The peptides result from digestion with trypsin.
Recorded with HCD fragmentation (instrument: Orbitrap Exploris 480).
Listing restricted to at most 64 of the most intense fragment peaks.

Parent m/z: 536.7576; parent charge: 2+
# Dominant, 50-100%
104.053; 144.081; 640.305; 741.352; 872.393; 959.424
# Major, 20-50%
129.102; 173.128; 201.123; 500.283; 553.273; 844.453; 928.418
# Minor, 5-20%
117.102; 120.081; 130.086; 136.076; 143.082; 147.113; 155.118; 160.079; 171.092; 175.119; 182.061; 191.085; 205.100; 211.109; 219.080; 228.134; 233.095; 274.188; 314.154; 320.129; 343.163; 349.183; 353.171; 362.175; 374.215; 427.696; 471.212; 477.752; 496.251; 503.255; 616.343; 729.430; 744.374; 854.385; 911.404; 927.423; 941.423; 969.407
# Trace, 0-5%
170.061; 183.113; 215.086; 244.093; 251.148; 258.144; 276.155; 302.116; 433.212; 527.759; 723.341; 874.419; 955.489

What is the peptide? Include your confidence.
LSMTSGFSSR - confident

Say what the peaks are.
y1 175.12
y3 349.18
y4 496.25
y5 553.27
y6 640.31
y7 741.35
y8 872.39
y9 959.42
b2 201.12
b4 433.21
y7-18 723.34
y7-18(2+) 362.18
y8-18 854.39
y8-18(2+) 427.70
y9-18 941.42
y9-18(2+) 471.21
b2-18 183.11
b3-18 314.15
a2 173.13
internal-SM-28 191.09
internal-MT-28 205.10
internal-MT-18 215.09
internal-SM 219.08
internal-MT 233.10
internal-SMT-18 302.12
internal-SMT 320.13
imm. M 104.05
imm. F 120.08
Likely also present: VQDLLEQAR, 2+, precursor 536.29. Ions: b2 228.13, b3 343.16, y3 374.22, y4 503.26, y5 616.34, y6 729.43, y7 844.45